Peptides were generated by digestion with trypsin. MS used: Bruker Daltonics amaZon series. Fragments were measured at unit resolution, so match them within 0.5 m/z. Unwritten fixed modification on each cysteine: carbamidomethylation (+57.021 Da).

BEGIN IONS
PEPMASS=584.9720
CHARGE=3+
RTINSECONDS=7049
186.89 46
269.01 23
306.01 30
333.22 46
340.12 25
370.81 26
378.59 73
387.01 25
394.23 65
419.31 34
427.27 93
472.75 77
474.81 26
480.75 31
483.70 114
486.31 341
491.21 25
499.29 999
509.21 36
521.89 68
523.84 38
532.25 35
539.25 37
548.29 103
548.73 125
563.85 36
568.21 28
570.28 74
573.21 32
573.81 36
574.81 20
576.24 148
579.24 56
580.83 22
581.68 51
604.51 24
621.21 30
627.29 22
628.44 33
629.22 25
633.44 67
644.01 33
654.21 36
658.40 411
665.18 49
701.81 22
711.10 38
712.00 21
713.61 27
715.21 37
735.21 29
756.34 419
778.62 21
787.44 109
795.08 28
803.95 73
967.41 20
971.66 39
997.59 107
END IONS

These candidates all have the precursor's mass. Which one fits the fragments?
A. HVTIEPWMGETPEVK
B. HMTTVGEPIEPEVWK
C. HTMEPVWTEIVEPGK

Option: B; peptide: HMTTVGEPIEPEVWK.

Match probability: 0.99
Fragment matches: y2 = 333.22, y5 = 658.40, y6 = 787.44, y8 = 997.59, y8(2+) = 499.29, y9(2+) = 563.85, b5 = 570.28, b6 = 627.29, b7 = 756.34, b8(2+) = 427.27, b9(2+) = 483.70, b10(2+) = 548.73, b14(2+) = 803.95